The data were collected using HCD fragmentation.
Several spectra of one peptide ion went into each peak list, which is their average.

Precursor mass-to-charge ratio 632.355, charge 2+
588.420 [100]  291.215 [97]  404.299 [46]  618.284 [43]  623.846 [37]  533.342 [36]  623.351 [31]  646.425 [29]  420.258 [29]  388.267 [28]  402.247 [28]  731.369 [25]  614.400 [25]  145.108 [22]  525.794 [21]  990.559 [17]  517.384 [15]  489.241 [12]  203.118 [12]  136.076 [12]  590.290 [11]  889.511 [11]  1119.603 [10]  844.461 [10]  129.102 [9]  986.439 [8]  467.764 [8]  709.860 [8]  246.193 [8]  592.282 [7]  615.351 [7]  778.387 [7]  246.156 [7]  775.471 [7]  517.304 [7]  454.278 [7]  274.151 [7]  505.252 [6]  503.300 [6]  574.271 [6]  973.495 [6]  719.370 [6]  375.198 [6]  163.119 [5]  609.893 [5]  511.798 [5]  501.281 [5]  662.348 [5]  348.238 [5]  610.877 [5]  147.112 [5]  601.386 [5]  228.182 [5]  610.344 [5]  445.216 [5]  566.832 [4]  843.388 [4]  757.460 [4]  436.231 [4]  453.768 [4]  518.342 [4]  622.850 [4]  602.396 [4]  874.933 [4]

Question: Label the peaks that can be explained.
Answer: y1 at 291.215, b4 at 618.284, prec-NH3++ at 623.846, y3 at 533.342, prec-H2O++ at 623.351, y4 at 646.425, y2 at 420.258, y2-H2O at 402.247, b5 at 731.369, tag ion at 145.108, y7 at 990.559, b3 at 489.241, a4 at 590.290, y6 at 889.511, a1 at 246.156, y5 at 775.471, b1 at 274.151, b7 at 973.495, b2 at 375.198, y5-H2O at 757.460

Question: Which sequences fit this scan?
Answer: (itraq4)-ETNELLEK(itraq4) (very strong)

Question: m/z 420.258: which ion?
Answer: Identity of m/z 420.258: y2 - the last 2 residues (EK), charge 1+.